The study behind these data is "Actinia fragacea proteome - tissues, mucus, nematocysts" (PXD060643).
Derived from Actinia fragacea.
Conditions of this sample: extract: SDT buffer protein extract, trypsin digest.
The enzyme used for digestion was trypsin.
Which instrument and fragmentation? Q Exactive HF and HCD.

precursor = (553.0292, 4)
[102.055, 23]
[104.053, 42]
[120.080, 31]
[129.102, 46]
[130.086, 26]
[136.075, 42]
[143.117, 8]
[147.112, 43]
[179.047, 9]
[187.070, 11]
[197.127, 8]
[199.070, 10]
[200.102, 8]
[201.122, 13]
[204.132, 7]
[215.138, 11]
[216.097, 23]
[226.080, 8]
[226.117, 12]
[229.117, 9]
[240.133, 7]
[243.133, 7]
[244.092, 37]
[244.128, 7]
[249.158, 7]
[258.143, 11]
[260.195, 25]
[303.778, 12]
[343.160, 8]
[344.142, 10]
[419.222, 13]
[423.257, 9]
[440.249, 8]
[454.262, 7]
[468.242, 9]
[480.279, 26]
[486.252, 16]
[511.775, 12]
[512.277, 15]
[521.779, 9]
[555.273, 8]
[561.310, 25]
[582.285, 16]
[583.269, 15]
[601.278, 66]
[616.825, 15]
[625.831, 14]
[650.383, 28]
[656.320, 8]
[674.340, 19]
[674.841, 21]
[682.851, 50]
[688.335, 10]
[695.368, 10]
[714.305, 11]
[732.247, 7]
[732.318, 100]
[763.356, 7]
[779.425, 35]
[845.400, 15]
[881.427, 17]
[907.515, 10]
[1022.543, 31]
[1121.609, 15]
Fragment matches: 102.055 imm E, 104.053 imm M, 129.102 y1-H2O, 130.086 y1-NH3, 136.075 imm Y, 147.112 y1, 187.070 EG internal, 201.122 LD-CO internal, 215.138 EL-CO internal, 216.097 NE-CO internal, 226.080 NE-H2O internal, 229.117 LD internal, 240.133 b2-H2O, 243.133 EL internal, 244.092 NE internal, 244.128 DK internal, 258.143 b2, 260.195 y2, 343.160 NEV internal, 344.142 LDD internal, 423.257 y3, 454.262 y8++, 468.242 b4-H2O, 480.279 y4, 486.252 b4, 511.775 y9++, 561.310 y10++, 583.269 b5-H2O, 601.278 b5, 616.825 y11-H2O++, 625.831 y11++, 650.383 y6, 674.340 y12-NH3++, 674.841 y12-NH3++ 13C, 682.851 y12++, 688.335 b18+++, 714.305 b6-H2O, 732.318 b6, 779.425 y7, 845.400 b7, 907.515 y8, 1022.543 y9, 1121.609 y10
Possible identities:
  KELDDMINEVDKEGLGYIK [0.99]
Elemental formula: C96H157N23O34S | Calculated monoisotopic mass: 2208.0984 Da | Matched intensity: 81% | Cleavages seen: 15 of 18 | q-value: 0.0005 | Order not shown by the fragments: K1-E2, L3-D4, G14-L15